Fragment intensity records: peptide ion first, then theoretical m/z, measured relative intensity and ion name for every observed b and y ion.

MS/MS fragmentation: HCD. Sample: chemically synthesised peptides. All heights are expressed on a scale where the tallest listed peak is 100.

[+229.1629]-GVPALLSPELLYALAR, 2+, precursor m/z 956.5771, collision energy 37
175.119 16 y1
246.156 3 y2
287.192 69 b1
386.260 100 b2
430.277 5 y4
483.313 4 b3
554.350 22 b4
593.341 5 y5
667.434 27 b5
706.425 4 y6
780.518 22 b6
819.509 13 y7
867.550 25 b7
948.551 2 y8
1045.604 27 y9
1093.646 7 b9
1132.636 27 y10
1206.729 5 b10
1245.720 21 y11
1319.814 3 b11
1358.804 10 y12
1429.841 7 y13
1482.877 2 b12
1526.894 88 y14
1553.914 1 b13
1625.963 3 y15
1738.035 2 b15

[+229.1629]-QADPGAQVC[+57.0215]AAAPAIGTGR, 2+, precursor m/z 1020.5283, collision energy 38
175.119 8 y1
333.188 3 y3
358.229 31 b1
390.210 6 y4
429.266 13 b2
503.294 2 y5
544.293 100 b3
574.331 2 y6
671.383 16 y7
698.367 5 b5
742.421 7 y8
769.404 6 b6
813.458 4 y9
884.495 5 y10
897.463 7 b7
996.531 3 b8
1044.526 8 y11
1143.594 4 y12
1271.652 3 y13
1298.636 4 b11
1369.673 3 b12
1496.764 42 y16
1682.828 2 y18

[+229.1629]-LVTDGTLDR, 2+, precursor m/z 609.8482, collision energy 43
175.119 100 y1
290.146 5 y2
343.254 49 b1
403.230 2 y3
442.323 28 b2
543.370 6 b3
561.299 56 y5
658.397 18 b4
715.419 12 b5
777.374 7 y7
816.466 7 b6
876.442 9 y8
1044.578 7 b8

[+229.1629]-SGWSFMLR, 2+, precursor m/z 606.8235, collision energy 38
175.119 100 y1
288.203 10 y2
317.202 19 b1
374.224 10 b2
419.243 5 y3
560.303 19 b3
566.312 6 y4
647.335 54 b4
653.344 11 y5
794.403 84 b5
839.423 5 y6
896.445 21 y7
925.444 57 b6
1038.528 20 b7

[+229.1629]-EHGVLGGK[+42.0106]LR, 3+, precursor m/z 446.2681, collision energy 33
175.119 6 y1
248.639 46 b2²⁺
258.169 1 y4²⁺
277.150 100 b3²⁺
286.679 2 y5²⁺
288.203 3 y2
326.684 38 b4²⁺
343.221 6 y6²⁺
359.213 7 b1
383.226 4 b5²⁺
411.737 1 b6²⁺
458.309 1 y3
496.272 5 b2
515.330 7 y4
553.293 27 b3
572.352 46 y5
652.362 10 b4
685.436 27 y6
784.504 2 y7
841.525 2 y8

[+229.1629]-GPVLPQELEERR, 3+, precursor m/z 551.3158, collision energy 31
166.114 90 y2²⁺
175.119 33 y1
230.635 28 y3²⁺
287.192 12 b1
295.156 2 y4²⁺
331.220 6 y2
351.698 28 y5²⁺
384.244 1 b2
416.220 5 y6²⁺
460.263 5 y3
483.313 57 b3
528.775 39 y8²⁺
585.317 5 y9²⁺
589.305 7 y4
596.397 100 b4
683.378 14 y11²⁺
702.389 9 y5
739.414 31 b11²⁺
821.508 6 b6
831.432 6 y6
950.551 14 b7
959.490 2 y7
1056.543 11 y8
1192.677 11 b9
1321.720 28 b10

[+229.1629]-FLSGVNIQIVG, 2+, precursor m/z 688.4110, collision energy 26
175.108 5 y2
288.192 4 y3
416.250 2 y4
490.323 4 b2
577.355 5 b3
634.376 10 b4
733.445 27 b5
847.488 100 b6
960.572 38 b7
1088.630 64 b8
1201.714 9 b9

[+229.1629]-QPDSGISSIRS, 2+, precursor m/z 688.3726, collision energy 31
262.151 2 y2
358.229 100 b1
375.235 2 y3
509.762 2 y10²⁺
549.299 4 y5
570.308 45 b3
635.851 25 b10²⁺
657.341 5 b4
714.362 7 b5
719.405 5 y7
806.437 51 y8
827.446 8 b6
914.478 5 b7
921.464 3 y9
1001.510 6 b8
1018.516 64 y10
1114.594 3 b9

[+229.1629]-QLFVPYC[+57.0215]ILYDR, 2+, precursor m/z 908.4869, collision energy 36
175.119 70 y1
358.229 80 b1
453.209 11 y3
471.313 55 b2
566.293 5 y4
618.381 100 b3
679.377 6 y5
717.450 87 b4
977.566 6 b6
1099.524 92 y8
1137.596 6 b7
1198.593 25 y9
1250.681 5 b8
1345.661 29 y10
1458.745 34 y11
1641.855 11 b11

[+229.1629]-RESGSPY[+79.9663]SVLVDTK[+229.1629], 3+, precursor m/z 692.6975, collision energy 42
193.639 2 b1²⁺
258.161 3 b2²⁺
301.677 3 b3²⁺
330.187 7 b4²⁺
373.703 34 b5²⁺
376.276 36 y1
386.271 9 b1
422.230 17 b6²⁺
477.323 100 y2
515.314 4 b2
543.745 29 b7²⁺
587.261 32 b8²⁺
592.350 81 y3
602.346 6 b3
636.795 11 b9²⁺
659.367 7 b4
691.419 52 y4
693.337 4 b10²⁺
746.399 20 b5
804.503 25 y5
903.571 3 y6
990.603 5 y7
1086.482 2 b7
1173.514 4 b8
1272.582 3 b9
1330.686 1 y9

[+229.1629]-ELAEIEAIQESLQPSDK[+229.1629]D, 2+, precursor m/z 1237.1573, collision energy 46
359.213 100 b1
472.297 63 b2
491.303 34 y2
543.334 59 b3
606.330 6 y3
672.377 91 b4
693.362 4 y4
785.461 25 b5
790.414 21 y5
914.503 31 b6
985.540 15 b7
1098.624 3 b8

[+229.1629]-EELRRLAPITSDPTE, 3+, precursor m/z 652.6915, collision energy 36
148.060 13 y1
249.108 21 y2
346.161 33 y3
359.213 5 b1
457.274 5 b5²⁺
488.255 23 b2
513.817 3 b6²⁺
549.335 8 b7²⁺
654.404 5 b9²⁺
704.927 3 b10²⁺
748.443 8 b11²⁺
757.441 10 b4
805.957 100 b12²⁺
854.483 3 b13²⁺

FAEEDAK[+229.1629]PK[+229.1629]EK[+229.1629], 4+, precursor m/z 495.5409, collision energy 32
219.113 14 b2
348.155 3 b3
376.276 2 y1
431.792 1 y3²⁺
439.634 5 y5³⁺
463.313 19 y6³⁺
480.318 43 y4²⁺
501.655 15 y7³⁺
505.318 1 y2
544.669 31 y8³⁺
587.684 100 y9³⁺
611.363 59 y10³⁺
802.440 5 b10²⁺